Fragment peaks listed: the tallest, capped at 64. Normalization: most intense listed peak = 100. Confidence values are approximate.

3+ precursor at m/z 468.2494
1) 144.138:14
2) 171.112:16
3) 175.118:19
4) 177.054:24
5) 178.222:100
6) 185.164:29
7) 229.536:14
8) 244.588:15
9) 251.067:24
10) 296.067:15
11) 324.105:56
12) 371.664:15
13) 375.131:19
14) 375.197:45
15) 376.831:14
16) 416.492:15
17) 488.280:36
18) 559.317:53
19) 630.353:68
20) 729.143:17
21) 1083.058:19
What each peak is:
y1 175.12
a2 185.16
AGMD internal 375.13
y3 375.20
y4 488.28
y5 559.32
y6 630.35
Assignment: VLAGMDSVAALAER
Reliability: highly likely
PTMs: none
Formula: C59H103N17O20S
Calculated monoisotopic mass: 1401.7286 Da
Intensity explained: 43%
Cleavages seen: 5 of 13
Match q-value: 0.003
Protein: Glutamine--fructose-6-phosphate aminotransferase [isomerizing] (glmS, O68956)
Protein positions: 463-476
Taxon: Mycolicibacterium smegmatis
Measured neutral mass: 1401.726 Da
Order taken from the database: V1-V8, A12-E13

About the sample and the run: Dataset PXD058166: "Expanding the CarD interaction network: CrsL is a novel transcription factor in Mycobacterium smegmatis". The sample under study is from Mycolicibacterium smegmatis. Recorded for this sample: material: cells; genotype: CarD-FLAG; treatment: anhydrotetracycline induction; dose: 1 ng/mL anhydrotetracycline; time: stationary phase (24 h); medium: Middlebrook 7H9 with 0.2% glycerol and 0.05% Tween 80; extract: anti-FLAG immunoprecipitation eluate. Protein cleavage by trypsin. Instrument: Orbitrap Fusion Lumos; fragmentation: HCD.